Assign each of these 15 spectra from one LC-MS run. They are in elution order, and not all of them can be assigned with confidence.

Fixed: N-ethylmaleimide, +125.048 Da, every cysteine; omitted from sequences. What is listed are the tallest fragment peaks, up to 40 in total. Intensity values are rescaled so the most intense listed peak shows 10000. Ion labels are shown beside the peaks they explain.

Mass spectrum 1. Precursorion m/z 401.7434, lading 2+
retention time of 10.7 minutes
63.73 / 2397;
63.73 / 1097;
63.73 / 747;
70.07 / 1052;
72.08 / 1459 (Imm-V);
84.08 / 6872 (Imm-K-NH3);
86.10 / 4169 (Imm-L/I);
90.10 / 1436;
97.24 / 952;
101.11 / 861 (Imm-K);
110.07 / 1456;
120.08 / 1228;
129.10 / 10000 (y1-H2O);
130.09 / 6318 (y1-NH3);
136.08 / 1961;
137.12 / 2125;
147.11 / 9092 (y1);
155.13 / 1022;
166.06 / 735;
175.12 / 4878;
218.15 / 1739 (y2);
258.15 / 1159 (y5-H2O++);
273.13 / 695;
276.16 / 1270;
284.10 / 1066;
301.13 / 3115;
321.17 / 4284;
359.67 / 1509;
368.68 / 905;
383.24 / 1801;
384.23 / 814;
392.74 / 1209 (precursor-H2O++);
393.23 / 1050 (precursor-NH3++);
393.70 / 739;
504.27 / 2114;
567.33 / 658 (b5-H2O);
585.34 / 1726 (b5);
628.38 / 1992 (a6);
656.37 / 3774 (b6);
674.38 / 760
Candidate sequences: {"LREVSAK": "80%"}

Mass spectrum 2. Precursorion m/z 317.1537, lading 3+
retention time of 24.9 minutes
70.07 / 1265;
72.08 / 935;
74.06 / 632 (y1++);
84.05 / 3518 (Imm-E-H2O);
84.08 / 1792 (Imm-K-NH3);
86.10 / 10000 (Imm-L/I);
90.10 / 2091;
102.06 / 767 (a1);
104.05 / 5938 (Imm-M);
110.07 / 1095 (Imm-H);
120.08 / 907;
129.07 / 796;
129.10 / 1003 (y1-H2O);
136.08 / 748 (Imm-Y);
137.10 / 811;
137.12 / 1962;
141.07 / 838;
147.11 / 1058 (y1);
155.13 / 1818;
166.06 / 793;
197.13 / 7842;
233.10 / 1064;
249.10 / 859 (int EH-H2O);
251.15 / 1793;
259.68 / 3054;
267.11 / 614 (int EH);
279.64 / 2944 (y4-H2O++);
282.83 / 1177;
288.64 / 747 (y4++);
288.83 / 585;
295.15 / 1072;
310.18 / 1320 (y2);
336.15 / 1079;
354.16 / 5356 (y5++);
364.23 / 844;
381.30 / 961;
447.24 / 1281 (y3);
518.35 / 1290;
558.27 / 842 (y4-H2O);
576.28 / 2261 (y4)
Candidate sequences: {"ELMEHYK": "99%"}

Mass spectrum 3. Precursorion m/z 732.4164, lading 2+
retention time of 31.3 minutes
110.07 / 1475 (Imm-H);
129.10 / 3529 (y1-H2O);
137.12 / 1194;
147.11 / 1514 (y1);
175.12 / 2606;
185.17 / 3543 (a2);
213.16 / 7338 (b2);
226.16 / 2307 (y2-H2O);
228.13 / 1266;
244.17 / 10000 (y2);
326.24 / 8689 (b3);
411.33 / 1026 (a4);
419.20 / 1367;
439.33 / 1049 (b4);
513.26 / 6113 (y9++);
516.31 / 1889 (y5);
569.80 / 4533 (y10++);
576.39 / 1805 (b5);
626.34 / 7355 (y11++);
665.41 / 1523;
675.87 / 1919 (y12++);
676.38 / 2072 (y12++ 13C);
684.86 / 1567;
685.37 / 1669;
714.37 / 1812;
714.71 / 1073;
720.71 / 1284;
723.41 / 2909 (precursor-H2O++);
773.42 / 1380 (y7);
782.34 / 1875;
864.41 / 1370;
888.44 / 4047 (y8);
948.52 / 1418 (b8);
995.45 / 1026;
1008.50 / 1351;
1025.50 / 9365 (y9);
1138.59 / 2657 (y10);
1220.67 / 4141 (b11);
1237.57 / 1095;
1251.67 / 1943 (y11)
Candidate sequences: {"IVLIHDQESGKPK": "99%"}

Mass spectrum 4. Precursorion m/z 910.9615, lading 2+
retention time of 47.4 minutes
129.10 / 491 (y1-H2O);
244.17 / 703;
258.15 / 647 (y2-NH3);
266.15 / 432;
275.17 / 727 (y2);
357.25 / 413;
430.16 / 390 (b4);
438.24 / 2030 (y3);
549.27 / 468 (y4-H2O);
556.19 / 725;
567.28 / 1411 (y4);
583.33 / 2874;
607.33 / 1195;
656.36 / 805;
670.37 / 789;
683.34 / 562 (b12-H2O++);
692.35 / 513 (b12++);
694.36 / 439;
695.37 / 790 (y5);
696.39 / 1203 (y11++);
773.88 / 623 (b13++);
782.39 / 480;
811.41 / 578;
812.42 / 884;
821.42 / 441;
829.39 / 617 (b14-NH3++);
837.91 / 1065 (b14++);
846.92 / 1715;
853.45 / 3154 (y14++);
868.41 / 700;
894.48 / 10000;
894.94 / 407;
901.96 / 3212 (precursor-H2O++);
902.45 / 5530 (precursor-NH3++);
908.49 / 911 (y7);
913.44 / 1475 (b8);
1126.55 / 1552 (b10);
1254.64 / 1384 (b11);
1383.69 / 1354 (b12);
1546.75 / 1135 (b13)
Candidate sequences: {"DNAEIRVDNVKEYQK": "99%"}

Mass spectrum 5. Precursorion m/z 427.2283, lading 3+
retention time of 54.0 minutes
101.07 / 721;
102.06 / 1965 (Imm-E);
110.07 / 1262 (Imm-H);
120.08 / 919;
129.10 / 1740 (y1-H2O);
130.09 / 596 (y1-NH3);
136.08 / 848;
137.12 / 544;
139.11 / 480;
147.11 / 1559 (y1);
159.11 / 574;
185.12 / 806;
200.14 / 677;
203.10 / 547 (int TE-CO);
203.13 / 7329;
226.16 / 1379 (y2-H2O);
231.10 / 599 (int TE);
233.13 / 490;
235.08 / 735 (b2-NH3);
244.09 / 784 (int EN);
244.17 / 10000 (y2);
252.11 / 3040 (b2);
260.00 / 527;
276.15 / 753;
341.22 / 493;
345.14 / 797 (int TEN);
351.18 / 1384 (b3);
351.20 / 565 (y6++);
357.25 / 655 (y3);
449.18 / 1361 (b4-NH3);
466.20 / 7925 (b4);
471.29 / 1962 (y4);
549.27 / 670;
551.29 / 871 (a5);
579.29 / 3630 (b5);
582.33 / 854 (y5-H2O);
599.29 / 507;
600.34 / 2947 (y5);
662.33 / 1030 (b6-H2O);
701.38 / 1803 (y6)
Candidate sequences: {"NHVDITENIPK": "99%"}

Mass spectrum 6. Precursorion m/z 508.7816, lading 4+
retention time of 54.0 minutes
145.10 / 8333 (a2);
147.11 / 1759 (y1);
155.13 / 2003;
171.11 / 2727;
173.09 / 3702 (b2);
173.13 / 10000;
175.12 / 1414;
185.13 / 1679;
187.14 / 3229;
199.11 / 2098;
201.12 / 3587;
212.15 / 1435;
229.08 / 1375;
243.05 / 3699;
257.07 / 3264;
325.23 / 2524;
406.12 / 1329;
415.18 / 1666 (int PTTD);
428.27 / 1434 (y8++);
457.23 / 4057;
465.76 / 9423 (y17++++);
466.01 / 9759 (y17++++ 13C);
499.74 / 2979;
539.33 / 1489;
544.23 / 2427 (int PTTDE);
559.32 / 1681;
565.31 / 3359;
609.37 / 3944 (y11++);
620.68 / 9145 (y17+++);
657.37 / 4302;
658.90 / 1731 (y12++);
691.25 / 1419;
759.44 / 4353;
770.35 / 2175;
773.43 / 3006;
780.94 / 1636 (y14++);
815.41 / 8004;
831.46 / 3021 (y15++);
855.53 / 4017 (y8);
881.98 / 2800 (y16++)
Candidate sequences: {"TAPTTDEVAYKPIKAEAVK": "90%"}

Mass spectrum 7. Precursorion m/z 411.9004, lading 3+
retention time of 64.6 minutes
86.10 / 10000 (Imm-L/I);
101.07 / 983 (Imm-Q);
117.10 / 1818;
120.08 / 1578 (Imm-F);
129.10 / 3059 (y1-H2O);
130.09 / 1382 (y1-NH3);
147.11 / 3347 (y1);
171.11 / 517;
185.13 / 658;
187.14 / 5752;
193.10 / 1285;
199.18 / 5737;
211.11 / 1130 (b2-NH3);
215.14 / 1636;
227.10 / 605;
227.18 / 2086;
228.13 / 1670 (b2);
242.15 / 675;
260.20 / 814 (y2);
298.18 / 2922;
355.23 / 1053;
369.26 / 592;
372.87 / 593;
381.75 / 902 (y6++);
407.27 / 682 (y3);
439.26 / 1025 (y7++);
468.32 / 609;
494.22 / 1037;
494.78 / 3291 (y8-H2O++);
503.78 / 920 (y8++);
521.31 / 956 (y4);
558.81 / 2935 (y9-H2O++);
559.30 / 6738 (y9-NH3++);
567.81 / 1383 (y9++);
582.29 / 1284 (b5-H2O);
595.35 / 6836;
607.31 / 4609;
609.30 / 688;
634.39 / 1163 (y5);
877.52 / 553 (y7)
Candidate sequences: {"VQEDKLNFLK": "99%"}

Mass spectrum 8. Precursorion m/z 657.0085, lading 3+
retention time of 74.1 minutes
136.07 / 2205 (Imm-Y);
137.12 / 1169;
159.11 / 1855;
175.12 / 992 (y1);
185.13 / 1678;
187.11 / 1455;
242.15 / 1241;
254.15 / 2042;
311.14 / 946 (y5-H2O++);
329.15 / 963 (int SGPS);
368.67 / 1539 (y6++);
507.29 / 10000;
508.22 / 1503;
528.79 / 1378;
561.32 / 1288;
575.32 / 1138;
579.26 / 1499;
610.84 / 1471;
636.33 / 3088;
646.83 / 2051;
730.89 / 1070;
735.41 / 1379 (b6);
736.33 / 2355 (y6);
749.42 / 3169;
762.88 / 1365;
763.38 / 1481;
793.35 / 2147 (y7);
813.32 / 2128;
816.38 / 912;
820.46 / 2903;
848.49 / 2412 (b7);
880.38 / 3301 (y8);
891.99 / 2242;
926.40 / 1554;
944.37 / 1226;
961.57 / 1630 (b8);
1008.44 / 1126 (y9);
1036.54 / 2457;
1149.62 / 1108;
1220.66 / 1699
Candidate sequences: {"KYLTQTLLQSGPSM(ox)ETR": "90%"}
Probably mixed in: TDMDHNVIVSDYAAM(ox)DR (3+, m/z 656.95): y4 = 508.22 | y5 = 579.26 | b7 = 813.32 | b8 = 926.40

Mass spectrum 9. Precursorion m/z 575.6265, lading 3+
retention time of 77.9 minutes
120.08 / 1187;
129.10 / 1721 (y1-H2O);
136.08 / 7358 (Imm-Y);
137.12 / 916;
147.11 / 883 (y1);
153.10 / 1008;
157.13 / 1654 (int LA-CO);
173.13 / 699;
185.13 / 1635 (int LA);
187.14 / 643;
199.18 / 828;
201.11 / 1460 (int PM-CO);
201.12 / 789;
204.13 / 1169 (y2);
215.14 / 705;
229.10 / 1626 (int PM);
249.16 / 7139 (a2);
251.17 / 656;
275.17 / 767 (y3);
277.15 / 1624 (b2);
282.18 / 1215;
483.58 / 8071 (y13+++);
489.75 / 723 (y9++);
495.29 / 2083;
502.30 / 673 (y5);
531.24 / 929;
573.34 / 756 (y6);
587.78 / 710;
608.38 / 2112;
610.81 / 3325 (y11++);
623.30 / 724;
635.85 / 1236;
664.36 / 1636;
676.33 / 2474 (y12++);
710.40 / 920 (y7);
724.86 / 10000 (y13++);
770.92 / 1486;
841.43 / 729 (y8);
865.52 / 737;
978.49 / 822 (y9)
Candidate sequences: {"LYPMIEHMHANLAGK": "99%"}

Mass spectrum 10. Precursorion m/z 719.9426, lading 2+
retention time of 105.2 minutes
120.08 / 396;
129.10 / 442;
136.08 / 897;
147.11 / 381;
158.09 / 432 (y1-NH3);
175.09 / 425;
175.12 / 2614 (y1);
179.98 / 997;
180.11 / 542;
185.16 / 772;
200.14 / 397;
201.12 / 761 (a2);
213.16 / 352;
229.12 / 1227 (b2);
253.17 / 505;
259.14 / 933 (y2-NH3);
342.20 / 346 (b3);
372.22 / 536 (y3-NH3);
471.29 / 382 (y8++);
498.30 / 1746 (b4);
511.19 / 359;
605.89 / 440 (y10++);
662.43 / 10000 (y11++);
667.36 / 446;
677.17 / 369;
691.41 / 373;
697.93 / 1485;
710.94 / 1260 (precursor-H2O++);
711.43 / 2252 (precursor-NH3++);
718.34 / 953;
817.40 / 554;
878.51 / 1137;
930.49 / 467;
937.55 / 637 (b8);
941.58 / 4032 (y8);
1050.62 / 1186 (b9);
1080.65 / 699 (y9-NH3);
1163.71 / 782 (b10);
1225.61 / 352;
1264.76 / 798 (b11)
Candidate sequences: {"DLLRPTQLIITR": "99%"}

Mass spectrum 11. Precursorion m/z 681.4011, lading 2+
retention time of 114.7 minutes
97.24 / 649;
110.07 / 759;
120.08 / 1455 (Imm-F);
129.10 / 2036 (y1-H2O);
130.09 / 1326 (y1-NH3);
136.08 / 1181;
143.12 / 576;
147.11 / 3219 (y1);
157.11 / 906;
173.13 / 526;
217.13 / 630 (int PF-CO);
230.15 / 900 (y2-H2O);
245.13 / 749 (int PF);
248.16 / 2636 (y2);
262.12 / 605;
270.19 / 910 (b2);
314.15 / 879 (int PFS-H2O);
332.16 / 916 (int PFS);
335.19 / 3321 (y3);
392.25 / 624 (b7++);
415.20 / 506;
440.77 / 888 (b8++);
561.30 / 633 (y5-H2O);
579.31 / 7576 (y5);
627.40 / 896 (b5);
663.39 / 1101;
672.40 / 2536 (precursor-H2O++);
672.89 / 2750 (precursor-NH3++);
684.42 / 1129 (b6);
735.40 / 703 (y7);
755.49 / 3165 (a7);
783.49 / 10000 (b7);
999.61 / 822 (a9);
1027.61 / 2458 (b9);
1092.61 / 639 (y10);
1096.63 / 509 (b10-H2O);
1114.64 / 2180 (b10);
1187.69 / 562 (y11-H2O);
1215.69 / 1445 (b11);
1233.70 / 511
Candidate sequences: {"RLPFLGVPFSTK": "99%"}

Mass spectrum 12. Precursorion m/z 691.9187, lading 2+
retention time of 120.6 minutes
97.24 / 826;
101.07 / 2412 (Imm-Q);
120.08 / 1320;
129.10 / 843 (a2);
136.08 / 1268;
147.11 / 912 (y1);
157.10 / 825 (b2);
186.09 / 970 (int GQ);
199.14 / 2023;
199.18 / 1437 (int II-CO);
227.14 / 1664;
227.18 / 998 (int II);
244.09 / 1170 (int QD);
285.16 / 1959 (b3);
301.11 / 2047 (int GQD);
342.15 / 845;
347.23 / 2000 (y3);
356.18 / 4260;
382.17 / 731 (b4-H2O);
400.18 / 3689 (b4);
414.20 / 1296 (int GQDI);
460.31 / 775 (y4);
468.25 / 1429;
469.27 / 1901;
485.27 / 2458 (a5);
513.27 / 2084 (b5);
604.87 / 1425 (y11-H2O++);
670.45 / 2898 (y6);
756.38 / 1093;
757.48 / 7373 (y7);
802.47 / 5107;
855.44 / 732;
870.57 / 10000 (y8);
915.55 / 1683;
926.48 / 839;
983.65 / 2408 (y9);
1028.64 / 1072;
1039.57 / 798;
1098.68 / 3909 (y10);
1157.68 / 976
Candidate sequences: {"VGQDIISPIISIK": "99%"}

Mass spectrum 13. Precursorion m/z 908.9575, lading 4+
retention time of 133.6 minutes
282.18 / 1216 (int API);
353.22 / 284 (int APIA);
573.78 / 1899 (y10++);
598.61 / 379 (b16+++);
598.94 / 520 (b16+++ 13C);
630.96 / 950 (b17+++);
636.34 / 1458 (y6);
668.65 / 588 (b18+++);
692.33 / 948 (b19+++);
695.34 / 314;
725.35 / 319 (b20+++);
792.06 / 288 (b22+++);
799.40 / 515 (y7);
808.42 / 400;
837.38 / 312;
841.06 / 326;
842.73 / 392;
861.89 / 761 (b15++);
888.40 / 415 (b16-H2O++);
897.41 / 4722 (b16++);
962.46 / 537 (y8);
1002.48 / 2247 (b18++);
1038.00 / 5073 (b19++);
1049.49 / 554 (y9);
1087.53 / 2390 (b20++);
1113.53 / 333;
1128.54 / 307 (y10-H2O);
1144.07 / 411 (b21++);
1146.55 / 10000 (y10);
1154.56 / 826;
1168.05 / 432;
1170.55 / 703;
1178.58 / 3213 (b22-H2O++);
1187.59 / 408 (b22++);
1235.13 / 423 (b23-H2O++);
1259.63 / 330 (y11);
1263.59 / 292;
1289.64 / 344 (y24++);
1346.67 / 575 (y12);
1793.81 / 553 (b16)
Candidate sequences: {"AELELAHQYHTDGEQAPIAVLSIPSYYPASAYK": "90%"}

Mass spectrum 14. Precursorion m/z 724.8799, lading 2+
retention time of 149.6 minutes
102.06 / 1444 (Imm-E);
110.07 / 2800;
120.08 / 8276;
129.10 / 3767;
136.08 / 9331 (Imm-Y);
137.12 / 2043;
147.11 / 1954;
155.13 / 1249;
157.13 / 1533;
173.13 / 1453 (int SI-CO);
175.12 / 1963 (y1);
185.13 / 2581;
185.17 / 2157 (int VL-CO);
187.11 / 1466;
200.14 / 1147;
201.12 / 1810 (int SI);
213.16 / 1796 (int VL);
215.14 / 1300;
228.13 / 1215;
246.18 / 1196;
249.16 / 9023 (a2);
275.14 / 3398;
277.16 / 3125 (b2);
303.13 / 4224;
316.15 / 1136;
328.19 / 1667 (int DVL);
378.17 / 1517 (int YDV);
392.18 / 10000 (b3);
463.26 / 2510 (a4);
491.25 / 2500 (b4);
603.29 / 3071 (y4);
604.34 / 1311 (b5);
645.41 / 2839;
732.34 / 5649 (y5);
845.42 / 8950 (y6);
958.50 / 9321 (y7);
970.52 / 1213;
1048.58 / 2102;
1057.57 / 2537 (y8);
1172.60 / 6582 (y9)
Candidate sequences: {"LYDVLIESICR": "99%"}

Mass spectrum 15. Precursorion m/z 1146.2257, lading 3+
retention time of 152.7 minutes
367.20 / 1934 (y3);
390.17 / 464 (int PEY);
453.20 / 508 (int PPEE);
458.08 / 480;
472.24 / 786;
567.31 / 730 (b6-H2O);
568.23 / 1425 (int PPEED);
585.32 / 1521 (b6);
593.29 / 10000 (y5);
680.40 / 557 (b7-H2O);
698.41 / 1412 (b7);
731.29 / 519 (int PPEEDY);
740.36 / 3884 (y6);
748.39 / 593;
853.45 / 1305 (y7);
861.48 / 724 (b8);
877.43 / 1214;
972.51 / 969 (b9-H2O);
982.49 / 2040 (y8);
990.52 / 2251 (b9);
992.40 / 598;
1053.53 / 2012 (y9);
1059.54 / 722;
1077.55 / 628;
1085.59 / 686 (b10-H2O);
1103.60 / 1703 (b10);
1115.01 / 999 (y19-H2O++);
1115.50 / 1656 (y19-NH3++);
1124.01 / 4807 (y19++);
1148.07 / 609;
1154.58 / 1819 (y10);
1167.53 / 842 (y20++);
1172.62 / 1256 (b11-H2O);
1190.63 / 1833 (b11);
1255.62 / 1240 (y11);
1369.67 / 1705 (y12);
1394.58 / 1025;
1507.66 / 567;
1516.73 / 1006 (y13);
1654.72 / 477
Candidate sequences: {"LIGTEAIYEISPPEEDYFNTTAELFPEYGK": "99%"}

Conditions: Source species: Drosophila melanogaster. The sample: strain: S2R+; material: cells; silac mix: Hakai knockdown (heavy) vs lacZ control knockdown (light), forward. The protease here was trypsin. The peptide ions were fragmented by HCD; the mass spectrometer was Q Exactive Plus.